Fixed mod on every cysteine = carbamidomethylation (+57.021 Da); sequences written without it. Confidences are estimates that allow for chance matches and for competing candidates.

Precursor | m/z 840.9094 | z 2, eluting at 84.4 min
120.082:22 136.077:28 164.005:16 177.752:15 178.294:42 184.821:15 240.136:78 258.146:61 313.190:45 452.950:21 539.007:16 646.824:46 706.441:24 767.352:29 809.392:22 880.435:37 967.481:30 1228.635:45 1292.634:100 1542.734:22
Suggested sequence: LSGMPDLSLSFM(+15.99)NPR (prob. 0.90)
PTMs: oxidation on M12; Elemental formula: C72H117N19O23S2; Calculated mass: 1679.8011 Da; Share of listed intensity explained: 59%; Bonds covered: 4 of 14; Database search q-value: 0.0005; Protein: AP-3 complex subunit mu-1 (AP3M1, Q9Y2T2); Residues: 212-226
Fragment matches: imm(F) 120.082, b_3-H2O 240.136, b_3 258.146, y_11++ 646.824, y_6 767.352, y_7 880.435, y_11-CH4SO 1228.635, y_11 1292.634

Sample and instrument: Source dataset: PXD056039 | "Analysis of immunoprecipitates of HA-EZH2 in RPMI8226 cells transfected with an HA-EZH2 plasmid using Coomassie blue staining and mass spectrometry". This one is from Homo sapiens. Sample details: strain: RPMI8226; material: myeloma cell line immunoprecipitate; genotype: transfected with HA-EZH2 plasmid; treatment: anti-HA immunoprecipitation (bait HA-EZH2); extract: anti-HA immunoprecipitate, SDS-PAGE gel band, trypsin digest. Proteins were subjected to digestion with trypsin. Fragmentation by HCD; spectra measured on LTQ Orbitrap.